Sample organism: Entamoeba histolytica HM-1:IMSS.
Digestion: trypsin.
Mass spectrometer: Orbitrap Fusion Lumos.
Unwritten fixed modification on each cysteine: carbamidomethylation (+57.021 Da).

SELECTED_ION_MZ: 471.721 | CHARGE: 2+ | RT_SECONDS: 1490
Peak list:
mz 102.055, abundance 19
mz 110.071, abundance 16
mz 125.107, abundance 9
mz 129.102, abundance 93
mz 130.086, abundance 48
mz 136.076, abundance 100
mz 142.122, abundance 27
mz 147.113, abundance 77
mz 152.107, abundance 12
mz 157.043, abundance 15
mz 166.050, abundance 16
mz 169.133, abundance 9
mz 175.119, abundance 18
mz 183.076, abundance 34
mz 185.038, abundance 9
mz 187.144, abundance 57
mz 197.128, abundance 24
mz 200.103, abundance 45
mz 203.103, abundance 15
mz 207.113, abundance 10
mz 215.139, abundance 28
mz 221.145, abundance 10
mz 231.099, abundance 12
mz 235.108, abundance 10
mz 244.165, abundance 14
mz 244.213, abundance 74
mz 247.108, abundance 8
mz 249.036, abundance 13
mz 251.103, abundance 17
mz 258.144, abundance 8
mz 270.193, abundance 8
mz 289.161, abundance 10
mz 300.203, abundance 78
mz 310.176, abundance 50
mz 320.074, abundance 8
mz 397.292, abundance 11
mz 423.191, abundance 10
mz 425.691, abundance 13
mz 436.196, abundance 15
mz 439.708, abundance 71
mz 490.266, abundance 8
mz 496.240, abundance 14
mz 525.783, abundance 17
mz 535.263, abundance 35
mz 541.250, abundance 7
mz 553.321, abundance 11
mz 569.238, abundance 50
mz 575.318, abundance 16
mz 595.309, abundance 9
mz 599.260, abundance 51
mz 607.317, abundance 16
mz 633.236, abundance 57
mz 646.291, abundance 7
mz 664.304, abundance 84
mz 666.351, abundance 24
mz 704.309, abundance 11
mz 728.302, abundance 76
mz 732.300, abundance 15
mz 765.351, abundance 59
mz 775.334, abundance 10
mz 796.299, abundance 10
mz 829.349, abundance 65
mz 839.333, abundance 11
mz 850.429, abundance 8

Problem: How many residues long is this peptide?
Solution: Length: 7 residues.

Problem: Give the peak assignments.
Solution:
175.119	y1
289.161	y2
436.196	y3
599.260	y4
728.302	y5
829.349	y6
215.139	b2
535.263	y4-CH4SO
664.304	y5-CH4SO
765.351	y6-CH4SO
197.128	b2-H2O
187.144	a2
102.055	imm. E
136.076	imm. Y

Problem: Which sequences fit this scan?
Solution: LTEYM[Oxidation]NR
Estimated confidence: very high, 99%
Alternative assignments: none

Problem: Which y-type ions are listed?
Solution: y1, y2, y3, y4, y5 and y6.

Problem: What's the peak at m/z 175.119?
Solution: m/z 175.119 represents y1, namely the last residue (R), charge 1+.

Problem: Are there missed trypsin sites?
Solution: Missed sites: 0.

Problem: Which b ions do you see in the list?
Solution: b2.